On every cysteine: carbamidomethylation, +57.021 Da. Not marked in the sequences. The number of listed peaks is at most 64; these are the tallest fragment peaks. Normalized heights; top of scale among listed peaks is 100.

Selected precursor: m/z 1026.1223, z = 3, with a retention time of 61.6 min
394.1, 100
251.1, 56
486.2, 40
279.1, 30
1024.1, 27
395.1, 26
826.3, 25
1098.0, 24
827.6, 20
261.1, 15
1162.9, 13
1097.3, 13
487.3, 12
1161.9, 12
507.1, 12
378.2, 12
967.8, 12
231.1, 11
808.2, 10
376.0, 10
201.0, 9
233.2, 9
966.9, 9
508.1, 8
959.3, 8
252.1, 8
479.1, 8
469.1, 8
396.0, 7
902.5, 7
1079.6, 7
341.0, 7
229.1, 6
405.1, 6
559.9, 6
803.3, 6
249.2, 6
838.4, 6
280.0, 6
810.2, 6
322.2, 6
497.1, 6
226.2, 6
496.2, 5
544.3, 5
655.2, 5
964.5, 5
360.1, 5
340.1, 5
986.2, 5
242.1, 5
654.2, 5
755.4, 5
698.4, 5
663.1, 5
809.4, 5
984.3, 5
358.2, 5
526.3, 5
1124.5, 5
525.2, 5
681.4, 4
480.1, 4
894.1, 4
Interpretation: DYDIFTEFIEEN[-17.0265]GHIFCHPNEPQNK (0.55) or DYDIFTEFIEENGHIFCHPN[-17.0265]EPQNK (0.10)
The doubt is over which residue is modified.
Observed mass: 3075.345 Da
Peak assignments, assuming the first: 261.1 is y(2), 486.2 is y(4), 826.3 is y(7), 902.5 is y(15)++, 966.9 is y(16)++, 1097.3 is y(18)++, 1161.9 is y(19)++, 279.1 is b(2), 394.1 is b(3), 507.1 is b(4), 654.2 is b(5), 755.4 is b(6), 378.2 is b(6)++, 376.0 is b(3)-H2O, 251.1 is a(2), 395.1 is b(3) iso1, 487.3 is y(4) iso1

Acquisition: The sample was obtained from Bacillus subtilis subsp. subtilis NCIB 3610 = ATCC 6051 = DSM 10. Recorded for this sample: strain: NCIB 3610; material: pellicle biofilm cells; time: 28 h. Proteins were cut into peptides with trypsin. The experiment used HCD for fragmentation. Fragment masses are of low resolution, good to about 0.5 m/z.